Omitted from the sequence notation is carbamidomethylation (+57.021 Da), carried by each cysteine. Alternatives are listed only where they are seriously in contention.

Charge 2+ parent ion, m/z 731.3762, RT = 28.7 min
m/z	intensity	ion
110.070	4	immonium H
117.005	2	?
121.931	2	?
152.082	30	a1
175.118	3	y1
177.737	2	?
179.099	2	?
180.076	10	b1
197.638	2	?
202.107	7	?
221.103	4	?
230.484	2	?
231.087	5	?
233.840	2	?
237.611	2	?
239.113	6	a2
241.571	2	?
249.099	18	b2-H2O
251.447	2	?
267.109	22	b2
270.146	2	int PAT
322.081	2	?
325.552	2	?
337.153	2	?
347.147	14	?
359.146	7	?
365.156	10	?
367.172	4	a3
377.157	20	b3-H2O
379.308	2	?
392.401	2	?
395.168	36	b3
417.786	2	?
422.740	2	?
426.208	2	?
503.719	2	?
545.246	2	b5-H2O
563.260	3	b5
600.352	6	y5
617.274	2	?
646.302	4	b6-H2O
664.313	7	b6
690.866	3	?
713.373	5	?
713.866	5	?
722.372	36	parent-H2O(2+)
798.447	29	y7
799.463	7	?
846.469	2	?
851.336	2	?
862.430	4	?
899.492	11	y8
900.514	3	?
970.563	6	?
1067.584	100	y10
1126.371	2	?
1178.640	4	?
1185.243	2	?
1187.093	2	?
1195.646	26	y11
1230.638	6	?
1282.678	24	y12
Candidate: [+42.0106]-HSQPATPTPLQSR
Confidence in the match: 99%
Alternative assignments: none close
Modified residues: acetylation on the N-terminus | Chemical formula: C62H100N20O21 | Calculated mass: 1460.7372 Da | Precursor error: +0.4 ppm | Organism: Homo sapiens | Measured neutral mass: 1460.738 Da

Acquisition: Taxon: Homo sapiens. Proteolytic enzyme: trypsin. Fragmentation was carried out by HCD.